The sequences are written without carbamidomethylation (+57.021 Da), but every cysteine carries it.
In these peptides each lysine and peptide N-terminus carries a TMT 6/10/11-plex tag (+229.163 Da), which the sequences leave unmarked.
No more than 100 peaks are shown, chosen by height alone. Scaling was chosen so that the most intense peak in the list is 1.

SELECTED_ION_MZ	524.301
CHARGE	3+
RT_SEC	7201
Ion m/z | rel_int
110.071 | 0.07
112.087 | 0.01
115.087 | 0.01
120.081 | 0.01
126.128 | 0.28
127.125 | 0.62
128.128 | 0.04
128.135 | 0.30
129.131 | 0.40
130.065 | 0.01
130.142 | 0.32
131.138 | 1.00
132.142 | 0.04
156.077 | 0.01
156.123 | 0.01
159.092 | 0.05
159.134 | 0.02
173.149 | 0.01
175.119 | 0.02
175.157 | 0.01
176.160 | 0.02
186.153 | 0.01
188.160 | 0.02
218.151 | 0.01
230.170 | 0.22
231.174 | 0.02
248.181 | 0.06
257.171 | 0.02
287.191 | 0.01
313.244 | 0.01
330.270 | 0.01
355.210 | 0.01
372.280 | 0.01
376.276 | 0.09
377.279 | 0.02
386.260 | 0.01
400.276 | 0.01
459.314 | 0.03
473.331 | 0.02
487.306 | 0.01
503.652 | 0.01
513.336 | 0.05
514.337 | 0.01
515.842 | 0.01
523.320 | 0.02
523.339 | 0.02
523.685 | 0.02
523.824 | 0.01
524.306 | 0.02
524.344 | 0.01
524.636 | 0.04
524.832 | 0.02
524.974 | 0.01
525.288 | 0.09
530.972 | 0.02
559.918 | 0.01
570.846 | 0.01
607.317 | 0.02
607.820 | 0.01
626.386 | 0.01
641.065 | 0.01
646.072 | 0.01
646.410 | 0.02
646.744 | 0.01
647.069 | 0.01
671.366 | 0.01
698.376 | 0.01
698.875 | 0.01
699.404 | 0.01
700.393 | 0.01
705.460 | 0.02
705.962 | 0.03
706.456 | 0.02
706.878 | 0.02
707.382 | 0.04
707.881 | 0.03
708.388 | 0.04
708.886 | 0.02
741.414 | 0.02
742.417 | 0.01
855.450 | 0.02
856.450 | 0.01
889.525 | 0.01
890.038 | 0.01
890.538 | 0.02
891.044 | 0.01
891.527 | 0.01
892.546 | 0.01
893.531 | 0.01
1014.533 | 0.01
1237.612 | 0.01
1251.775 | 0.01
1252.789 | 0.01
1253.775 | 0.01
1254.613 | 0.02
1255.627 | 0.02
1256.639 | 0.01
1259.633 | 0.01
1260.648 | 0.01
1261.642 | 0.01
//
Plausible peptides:
  GISRDNWHK (confidence 99%)
Modifications: only the fixed ones
Monoisotopic mass: 1569.8782 Da
Bonds covered: 6 of 8
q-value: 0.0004
Species: Mus musculus
Order not shown by the fragments: R4-N6
Ion assignments: imm H 110.071 | imm R-NH3 112.087 | reporter ion 126.128 | reporter ion 127.125 | reporter ion 128.128 | reporter ion 128.135 | reporter ion 129.131 | reporter ion 130.142 | reporter ion 131.138 | reporter ion M+1 132.142 | imm W 159.092 | intact tag 230.170 | intact tag M+1 231.174 | y2^2 257.171 | b1 287.191 | a2 372.280 | y1 376.276 | y1 M+1 377.279 | b2 400.276 | a3 459.314 | b3 487.306 | y2 513.336 | y2 M+1 514.337 | b4-NH3 626.386 | y3 699.404 | b5-NH3 741.414 | b5-NH3 M+1 742.417 | b6-NH3 855.450 | b6-NH3 M+1 856.450

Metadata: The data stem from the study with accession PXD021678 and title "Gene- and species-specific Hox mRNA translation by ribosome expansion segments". Sample: Mus musculus. Digestion protease: trypsin. Setup: LTQ Orbitrap Elite, HCD.